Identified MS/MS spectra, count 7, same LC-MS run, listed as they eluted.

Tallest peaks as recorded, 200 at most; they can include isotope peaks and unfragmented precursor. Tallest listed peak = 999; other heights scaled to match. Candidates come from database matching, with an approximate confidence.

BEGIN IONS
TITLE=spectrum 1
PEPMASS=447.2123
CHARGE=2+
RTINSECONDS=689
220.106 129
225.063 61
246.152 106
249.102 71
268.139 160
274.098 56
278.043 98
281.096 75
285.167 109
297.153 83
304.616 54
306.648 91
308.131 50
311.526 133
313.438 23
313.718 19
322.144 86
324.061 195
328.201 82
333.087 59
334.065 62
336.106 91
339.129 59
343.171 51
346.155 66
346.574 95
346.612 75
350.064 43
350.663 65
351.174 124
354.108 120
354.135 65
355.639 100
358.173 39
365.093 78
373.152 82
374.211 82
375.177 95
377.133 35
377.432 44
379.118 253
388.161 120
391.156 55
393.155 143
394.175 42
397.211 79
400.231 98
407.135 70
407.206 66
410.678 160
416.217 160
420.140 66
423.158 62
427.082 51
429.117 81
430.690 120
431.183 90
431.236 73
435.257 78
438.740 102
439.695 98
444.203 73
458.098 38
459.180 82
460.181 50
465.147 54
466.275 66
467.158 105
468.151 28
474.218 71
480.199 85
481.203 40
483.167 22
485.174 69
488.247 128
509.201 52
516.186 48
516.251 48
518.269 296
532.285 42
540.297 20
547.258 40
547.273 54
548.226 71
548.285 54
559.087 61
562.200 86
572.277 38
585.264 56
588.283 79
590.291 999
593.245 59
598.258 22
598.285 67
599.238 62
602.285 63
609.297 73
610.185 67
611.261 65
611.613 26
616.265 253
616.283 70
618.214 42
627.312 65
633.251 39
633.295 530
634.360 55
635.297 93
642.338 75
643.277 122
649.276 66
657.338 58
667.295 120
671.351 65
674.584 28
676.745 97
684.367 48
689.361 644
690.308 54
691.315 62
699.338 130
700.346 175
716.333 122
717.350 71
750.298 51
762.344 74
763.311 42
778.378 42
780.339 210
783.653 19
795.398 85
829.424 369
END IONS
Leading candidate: LM[Oxidation]DSANAR 90%
Modifications: oxidation on M2
Monoisotopic mass: 892.4073 Da
From protein: Tetratricopeptide repeat family protein (CCNA_01479, A0A0H3C7F9)
Residues: 411-418
Ions assigned:
ion	m/z
y2	246.152
y3-NH3	343.171
y4	431.236
y5	518.269
y6-NH3	616.265
y6	633.295
y7-CH4SO	716.333
y7-NH3	763.311
y7	780.339

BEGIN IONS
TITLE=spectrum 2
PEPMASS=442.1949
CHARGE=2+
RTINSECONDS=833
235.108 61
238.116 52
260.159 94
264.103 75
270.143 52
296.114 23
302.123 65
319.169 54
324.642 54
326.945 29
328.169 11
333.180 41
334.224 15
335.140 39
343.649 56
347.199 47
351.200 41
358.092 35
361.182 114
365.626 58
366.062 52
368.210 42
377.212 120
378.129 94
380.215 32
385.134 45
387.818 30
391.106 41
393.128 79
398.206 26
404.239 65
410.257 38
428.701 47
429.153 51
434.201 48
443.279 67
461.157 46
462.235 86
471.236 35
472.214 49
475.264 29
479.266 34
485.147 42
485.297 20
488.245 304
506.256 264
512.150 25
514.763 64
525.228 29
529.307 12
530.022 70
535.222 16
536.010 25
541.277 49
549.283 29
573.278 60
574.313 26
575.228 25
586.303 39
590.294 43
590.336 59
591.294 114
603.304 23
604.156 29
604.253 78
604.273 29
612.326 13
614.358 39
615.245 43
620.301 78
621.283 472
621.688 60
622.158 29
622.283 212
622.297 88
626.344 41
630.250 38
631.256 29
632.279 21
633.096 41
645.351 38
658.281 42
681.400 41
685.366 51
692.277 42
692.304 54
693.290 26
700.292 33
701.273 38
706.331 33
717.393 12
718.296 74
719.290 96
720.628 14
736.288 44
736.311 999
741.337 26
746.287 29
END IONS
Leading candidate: FDDETTR 99%
Modifications: none
Monoisotopic mass: 882.3719 Da
From protein: Tetratricopeptide repeat-containing 2OG-Fe(II) oxygenase (CCNA_02909, A0A0H3CAZ9)
Residues: 431-437
Ions assigned:
ion	m/z
a2	235.108
y3	377.212
b3	378.129
y4-H2O	488.245
y4	506.256
y5-NH3	604.253
y5	621.283
y5 isotope	622.283
y6-H2O	718.296
y6	736.311

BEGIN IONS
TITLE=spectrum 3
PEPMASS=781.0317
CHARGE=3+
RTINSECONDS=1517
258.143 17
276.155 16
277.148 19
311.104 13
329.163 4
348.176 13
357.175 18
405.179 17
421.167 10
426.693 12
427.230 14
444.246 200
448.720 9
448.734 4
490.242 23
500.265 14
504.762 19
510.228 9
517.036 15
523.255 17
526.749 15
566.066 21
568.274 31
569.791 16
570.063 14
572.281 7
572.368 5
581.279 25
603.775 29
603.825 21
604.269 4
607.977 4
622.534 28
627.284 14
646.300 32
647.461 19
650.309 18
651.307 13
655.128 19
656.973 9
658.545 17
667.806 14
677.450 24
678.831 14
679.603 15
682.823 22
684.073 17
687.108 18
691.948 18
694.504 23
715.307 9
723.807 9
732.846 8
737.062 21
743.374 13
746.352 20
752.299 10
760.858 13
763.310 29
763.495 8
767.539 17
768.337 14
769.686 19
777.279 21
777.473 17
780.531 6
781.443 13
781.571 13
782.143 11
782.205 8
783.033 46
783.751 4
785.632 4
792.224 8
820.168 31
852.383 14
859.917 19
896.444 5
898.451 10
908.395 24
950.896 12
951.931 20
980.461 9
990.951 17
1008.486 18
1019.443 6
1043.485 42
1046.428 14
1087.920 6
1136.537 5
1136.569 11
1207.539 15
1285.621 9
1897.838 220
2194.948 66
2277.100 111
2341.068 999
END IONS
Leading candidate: RTYC[Carbamidomethyl]GNVGVQYM[Oxidation]HISDPAEK 90%
Modifications: carbamidomethylation on C4 and oxidation on M12
Monoisotopic mass: 2340.0627 Da
From protein: 2-oxoglutarate dehydrogenase E1 component (sucA, A0A0H3C4B5)
Residues: 193-212
Ions assigned:
ion	m/z
y2-H2O	258.143
y2	276.155
y4	444.246
y8++	448.734
b10++	568.274
y10++	603.775
y6	646.300
y11++	667.806
y8	896.444
b8	908.395
y17-H2O++	951.931
y9	1043.485
b16	1897.838
b19	2194.948
prec	2341.068

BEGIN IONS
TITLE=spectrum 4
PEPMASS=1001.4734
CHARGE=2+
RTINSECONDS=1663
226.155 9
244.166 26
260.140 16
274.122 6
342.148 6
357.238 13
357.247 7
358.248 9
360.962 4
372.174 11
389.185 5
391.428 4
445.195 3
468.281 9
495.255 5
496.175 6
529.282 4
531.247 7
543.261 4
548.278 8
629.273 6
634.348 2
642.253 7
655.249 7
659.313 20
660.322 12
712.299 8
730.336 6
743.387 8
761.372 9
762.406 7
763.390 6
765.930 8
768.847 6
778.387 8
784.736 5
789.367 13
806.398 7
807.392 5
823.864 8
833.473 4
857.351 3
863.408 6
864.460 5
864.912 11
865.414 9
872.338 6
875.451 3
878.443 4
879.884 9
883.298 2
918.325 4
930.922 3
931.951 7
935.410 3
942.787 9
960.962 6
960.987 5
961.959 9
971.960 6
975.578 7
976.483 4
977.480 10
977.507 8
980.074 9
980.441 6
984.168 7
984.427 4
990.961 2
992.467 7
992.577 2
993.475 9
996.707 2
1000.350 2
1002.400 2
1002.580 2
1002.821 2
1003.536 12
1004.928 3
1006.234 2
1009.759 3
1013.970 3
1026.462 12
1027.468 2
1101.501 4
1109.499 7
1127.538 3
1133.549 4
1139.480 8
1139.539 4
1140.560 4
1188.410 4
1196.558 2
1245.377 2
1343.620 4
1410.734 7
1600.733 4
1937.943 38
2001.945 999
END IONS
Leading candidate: AAMKEQFGYTNEM[Oxidation]QIPK 90%
Modifications: oxidation on M13
Monoisotopic mass: 2000.9336 Da
From protein: Large ribosomal subunit protein uL5 (rplE, B8H4E6)
Residues: 20-36
Ions assigned:
ion	m/z
y2-H2O	226.155
y2	244.166
b3	274.122
y3	357.247
y4-NH3	468.281
b6	659.313
b6 isotope	660.322
y6-H2O	743.387
y6	761.372
a7	778.387
b7-NH3	789.367
b7	806.398
b8	863.408
y14++	864.912
y14++ isotope	865.414
b15++	879.884
y8	976.483
prec-H2O++	992.467
b9	1026.462
b9 isotope	1027.468
b10-H2O	1109.499
b10	1127.538
y9	1139.539
y10	1196.558
y11	1343.620
y13	1600.733
prec	2001.945

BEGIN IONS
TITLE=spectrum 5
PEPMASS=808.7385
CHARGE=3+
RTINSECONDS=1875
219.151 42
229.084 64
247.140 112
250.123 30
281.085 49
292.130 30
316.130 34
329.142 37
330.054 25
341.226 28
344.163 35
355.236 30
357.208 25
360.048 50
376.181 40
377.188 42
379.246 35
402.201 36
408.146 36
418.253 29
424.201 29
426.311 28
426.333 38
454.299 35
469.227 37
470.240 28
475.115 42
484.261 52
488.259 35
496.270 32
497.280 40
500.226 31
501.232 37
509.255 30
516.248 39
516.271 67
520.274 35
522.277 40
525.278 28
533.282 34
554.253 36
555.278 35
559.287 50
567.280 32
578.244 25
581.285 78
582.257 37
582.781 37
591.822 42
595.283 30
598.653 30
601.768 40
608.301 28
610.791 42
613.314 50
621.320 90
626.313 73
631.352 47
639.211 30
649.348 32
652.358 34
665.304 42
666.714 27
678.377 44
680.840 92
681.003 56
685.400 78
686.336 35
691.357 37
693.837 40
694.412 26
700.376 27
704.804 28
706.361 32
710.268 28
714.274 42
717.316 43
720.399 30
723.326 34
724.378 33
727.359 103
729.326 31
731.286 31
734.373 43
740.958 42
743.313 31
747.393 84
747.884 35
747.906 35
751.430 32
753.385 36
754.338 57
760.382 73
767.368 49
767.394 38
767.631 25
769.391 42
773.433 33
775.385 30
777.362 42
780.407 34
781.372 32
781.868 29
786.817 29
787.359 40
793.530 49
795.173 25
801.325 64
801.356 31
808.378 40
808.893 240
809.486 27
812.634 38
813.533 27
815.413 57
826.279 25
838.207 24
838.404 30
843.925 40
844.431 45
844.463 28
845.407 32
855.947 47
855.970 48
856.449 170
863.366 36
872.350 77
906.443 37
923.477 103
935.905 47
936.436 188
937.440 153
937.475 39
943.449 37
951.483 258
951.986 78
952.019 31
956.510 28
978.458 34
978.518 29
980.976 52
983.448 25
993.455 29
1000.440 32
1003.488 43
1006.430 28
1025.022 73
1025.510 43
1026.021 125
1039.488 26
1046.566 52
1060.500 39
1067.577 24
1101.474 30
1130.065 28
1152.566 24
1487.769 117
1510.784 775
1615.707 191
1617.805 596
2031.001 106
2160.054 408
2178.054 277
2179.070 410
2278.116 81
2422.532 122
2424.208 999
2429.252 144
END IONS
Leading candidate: FVEFGSAGHADKIKPMSTATMAK 90%
Modifications: none
Monoisotopic mass: 2423.1977 Da
From protein: Fructose-1,6-bisphosphate aldolase (CCNA_03360, A0A0H3CBD8)
Residues: 320-342
Ions assigned:
ion	m/z
a2	219.151
b2	247.140
b3	376.181
y9++	469.227
y10++	533.282
y7-H2O	691.357
b8-H2O	777.362
y15++	815.413
y16++	843.925
y16++ isotope	844.431
b18-H2O++	943.449
y19++	951.483
y19++ isotope	951.986
y20++	1025.022
y22-H2O++	1130.065
b14	1487.769
y20-H2O	2031.001
y21-H2O	2160.054
y21	2178.054
y21 isotope	2179.070
b22	2278.116
prec	2424.208

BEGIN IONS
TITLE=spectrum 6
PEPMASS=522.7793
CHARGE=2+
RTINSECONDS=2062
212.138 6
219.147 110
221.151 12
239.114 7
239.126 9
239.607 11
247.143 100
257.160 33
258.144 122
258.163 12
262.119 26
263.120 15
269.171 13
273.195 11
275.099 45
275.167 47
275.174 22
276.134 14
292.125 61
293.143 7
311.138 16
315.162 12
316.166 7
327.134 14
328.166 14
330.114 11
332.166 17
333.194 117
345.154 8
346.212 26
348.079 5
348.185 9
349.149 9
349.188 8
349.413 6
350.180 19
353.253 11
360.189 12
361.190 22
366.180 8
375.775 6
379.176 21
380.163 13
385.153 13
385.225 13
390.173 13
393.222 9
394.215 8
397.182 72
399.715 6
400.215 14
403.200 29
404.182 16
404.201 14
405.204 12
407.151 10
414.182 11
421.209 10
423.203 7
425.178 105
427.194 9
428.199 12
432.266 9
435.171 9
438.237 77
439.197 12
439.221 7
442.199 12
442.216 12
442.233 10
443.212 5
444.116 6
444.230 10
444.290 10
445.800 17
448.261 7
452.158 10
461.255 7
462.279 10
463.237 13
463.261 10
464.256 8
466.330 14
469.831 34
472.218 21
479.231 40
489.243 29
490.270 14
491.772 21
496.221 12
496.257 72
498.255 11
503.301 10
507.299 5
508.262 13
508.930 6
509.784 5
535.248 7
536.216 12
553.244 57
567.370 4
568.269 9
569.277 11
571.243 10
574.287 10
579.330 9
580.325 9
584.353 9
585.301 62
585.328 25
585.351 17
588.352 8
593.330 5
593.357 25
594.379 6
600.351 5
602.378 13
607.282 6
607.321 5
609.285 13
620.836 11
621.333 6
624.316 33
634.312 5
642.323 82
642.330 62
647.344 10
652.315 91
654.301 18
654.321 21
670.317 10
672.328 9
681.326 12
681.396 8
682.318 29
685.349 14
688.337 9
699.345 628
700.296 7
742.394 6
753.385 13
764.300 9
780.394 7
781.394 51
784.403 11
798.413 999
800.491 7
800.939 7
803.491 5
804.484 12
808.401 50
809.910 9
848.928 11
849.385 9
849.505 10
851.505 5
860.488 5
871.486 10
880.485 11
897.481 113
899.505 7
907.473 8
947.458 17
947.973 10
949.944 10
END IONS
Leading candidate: FVVGGFYQK 99%
Modifications: none
Monoisotopic mass: 1043.5440 Da
From protein: TonB-dependent receptor (CCNA_03227, A0A0H3CB54)
Residues: 404-412
Ions assigned:
ion	m/z
a2	219.147
b2	247.143
y2-H2O	257.160
y2-NH3	258.144
y2-H2O isotope	258.163
GGF internal	262.119
y2	275.174
FY internal	311.138
b3	346.212
y6++	350.180
b4-H2O	385.225
y7++	399.715
y3-NH3	421.209
GGFY internal	425.178
y3	438.237
FYQ internal	439.197
GFYQ internal	496.221
y4-NH3	568.269
a6	579.330
y4	585.301
b6	607.321
y5	642.323
y6-NH3	682.318
y6	699.345
y7-NH3	781.394
y7	798.413
y8	897.481

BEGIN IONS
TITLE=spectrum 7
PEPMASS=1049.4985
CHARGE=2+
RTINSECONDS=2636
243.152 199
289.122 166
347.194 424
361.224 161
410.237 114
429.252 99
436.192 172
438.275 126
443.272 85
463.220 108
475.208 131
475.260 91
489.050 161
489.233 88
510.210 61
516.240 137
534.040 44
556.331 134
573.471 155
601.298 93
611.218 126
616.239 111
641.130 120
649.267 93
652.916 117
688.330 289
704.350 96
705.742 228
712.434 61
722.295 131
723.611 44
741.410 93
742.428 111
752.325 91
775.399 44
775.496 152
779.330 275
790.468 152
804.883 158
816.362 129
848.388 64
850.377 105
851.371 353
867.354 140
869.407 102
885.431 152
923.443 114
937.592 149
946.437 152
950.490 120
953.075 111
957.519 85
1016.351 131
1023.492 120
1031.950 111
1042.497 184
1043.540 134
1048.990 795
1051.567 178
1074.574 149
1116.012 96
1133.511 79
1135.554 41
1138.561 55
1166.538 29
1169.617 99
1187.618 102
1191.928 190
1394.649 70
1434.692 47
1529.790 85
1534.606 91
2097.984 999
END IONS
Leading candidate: GIAFDTVM[Oxidation]NGLLAGMDEAEK 90%
Modifications: oxidation on M8
Monoisotopic mass: 2096.9758 Da
From protein: Adenine deaminase (CCNA_03284, B8H3Z4)
Residues: 116-135
Ions assigned:
ion	m/z
y3	347.194
b7	704.350
y6	722.295
y7	779.330
y8	850.377
y9-NH3	946.437
b11	1135.554
y13	1394.649

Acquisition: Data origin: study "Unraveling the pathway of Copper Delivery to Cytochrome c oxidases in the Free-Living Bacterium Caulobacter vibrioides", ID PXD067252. Derived from Caulobacter vibrioides NA1000. Cleavage enzyme: trypsin. The measurements were made on timsTOF Pro.